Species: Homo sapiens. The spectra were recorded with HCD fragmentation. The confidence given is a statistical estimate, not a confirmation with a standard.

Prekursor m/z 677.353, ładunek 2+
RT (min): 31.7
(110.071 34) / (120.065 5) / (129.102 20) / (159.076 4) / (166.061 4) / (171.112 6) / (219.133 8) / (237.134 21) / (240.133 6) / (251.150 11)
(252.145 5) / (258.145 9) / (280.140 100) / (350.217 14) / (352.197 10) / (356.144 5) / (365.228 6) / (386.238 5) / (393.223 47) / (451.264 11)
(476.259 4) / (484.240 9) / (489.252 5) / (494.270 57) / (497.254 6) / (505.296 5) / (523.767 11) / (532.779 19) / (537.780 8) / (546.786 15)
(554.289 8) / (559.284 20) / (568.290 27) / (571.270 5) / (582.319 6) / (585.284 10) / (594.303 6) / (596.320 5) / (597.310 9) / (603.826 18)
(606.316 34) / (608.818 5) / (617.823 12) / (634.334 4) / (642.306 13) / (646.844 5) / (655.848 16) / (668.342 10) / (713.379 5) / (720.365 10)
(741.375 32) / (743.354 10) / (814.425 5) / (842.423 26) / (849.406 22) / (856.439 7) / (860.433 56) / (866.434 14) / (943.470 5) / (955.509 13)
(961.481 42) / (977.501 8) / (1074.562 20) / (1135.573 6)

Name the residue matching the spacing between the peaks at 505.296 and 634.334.
The residue matching the gap of 129.038 is glutamate (E), residue mass 129.043.

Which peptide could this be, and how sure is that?
(carb)-VHLTPEEKSAVT, very strong, 99%

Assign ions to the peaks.
120.065 y1+; 219.133 y2+; 505.296 y5+; 634.334 y6+; 860.433 y8+; 961.481 y9+; 1074.562 y10+; 606.316 y11++; 280.140 b2+; 393.223 b3+; 494.270 b4+; 720.365 b6+; 849.406 b7+; 977.501 b8+; 489.252 b8++; 1135.573 b10+; 568.290 b10++; 617.823 b11++; 842.423 y8-H2O+; 943.470 y9-H2O+; 597.310 y11-H2O++; 476.259 b4-H2O+; 523.767 b9-H2O++; 559.284 b10-H2O++; 608.818 b11-H2O++; 252.145 a2+; 365.228 a3+; 668.342 p-H2O++; 159.076 SA internal; 171.112 AV internal; 240.133 EK-H2O internal; 251.150 HL internal; 258.145 EK internal; 352.197 HLT internal; 356.144 PEE internal; 386.238 KSAV internal; 484.240 PEEK internal; 571.270 PEEKS internal; 642.306 PEEKSA internal; 110.071 immonium H

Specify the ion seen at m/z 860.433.
The m/z 860.433 peak is y8+, meaning the last 8 residues (PEEKSAVT), charge 1+.